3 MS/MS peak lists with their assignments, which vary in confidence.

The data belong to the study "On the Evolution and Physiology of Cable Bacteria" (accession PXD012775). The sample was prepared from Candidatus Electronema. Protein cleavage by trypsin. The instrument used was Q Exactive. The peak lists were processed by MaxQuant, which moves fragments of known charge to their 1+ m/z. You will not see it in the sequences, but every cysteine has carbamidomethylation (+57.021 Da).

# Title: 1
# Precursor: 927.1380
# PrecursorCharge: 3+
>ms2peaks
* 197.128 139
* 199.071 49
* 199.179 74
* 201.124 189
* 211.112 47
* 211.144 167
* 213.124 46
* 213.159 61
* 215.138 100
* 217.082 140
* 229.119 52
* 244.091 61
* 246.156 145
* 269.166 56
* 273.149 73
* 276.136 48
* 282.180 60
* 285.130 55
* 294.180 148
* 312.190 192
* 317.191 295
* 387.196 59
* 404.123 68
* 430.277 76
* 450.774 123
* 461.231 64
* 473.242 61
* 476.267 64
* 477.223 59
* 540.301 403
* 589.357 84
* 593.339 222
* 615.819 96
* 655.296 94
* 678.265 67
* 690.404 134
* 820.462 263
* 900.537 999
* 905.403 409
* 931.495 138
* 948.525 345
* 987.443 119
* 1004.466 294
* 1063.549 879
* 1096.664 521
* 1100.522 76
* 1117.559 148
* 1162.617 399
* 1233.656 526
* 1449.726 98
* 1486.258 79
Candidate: NVCENFQLADGTFWPVPITLDITK via the M+1 peak (55%)
Peak annotations: 244.091 -> internal ADG, 294.180 -> internal PVP, 312.190 -> internal PIT, 404.123 -> internal CEN, 450.774 -> y8++, 476.267 -> y4+, 540.301 -> internal PITLD, 589.357 -> y5+, 690.404 -> y6+, 900.537 -> y8+, 987.443 -> b8-H2O+, 1096.664 -> y10+

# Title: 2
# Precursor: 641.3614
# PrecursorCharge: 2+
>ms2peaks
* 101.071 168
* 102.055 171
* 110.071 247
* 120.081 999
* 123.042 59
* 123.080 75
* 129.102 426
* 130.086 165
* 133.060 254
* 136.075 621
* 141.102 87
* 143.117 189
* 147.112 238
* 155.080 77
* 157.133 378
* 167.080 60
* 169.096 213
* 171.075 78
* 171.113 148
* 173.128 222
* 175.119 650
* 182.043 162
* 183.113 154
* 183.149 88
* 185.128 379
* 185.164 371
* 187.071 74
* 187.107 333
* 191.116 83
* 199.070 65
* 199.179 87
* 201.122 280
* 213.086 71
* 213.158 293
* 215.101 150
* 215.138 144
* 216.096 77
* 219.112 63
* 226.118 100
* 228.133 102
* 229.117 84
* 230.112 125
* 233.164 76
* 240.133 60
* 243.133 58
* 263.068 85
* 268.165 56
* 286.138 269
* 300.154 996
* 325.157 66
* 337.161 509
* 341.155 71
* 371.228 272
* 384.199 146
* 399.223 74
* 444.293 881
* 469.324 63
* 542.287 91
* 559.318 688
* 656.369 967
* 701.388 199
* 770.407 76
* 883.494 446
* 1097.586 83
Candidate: LADVLNPN(+0.98)GVLR (98%)
Mods: deamidation on N8
Error: -0.5 ppm
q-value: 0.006
Protein: Uncharacterized protein (CDV28_10876, A0A521G2T9)
Residues whose order the peaks leave open: L1-A2, G9-L11
Peak annotations: 157.133 -> a2+, 175.119 -> y1+, 185.128 -> b2+, 286.138 -> internal ADV, 300.154 -> b3+, 371.228 -> a4+, 399.223 -> b4+, 444.293 -> y4+, 542.287 -> y5-NH3+, 559.318 -> y5+, 656.369 -> y6+, 770.407 -> y7+, 883.494 -> y8+, 1097.586 -> y10+

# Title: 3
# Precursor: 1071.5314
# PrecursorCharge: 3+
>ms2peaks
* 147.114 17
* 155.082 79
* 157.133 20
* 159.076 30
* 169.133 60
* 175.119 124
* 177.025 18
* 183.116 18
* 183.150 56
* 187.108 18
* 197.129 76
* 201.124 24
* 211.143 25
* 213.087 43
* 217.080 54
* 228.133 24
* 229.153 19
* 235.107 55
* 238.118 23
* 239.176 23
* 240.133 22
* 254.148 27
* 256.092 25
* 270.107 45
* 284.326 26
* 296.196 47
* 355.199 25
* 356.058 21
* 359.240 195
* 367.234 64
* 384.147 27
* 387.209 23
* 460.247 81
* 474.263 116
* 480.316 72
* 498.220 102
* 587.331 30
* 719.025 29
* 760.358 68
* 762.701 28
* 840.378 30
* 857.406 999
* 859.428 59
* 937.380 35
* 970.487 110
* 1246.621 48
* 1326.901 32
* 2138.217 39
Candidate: LGIPVVALTDTNCNPDGIDYLIPGNDDAIR via the M+1 peak (75%) or LGIPVVALTDTN(+0.98)CNPDGIDYLIPGNDDAIR (10%) or LGIPVVALTDTNCN(+0.98)PDGIDYLIPGNDDAIR (5%)
Protein: Small ribosomal subunit protein uS2 (rpsB, A0A521G4Z5)
Peak annotations (best match): 155.082 -> internal PG, 169.133 -> internal PV-CO, 175.119 -> y1+, 183.150 -> internal IP-CO, 197.129 -> internal PV, 211.143 -> internal IP, 213.087 -> internal PD, 217.080 -> internal TD, 270.107 -> internal PDG, 296.196 -> internal PVV, 359.240 -> y3+, 367.234 -> internal GIPV, 384.147 -> internal NPDG, 474.263 -> y4+, 480.316 -> b5+, 498.220 -> internal PDGID, 760.358 -> y7+, 840.378 -> y8-NH3+, 857.406 -> y8+, 970.487 -> y9+, 1246.621 -> y11+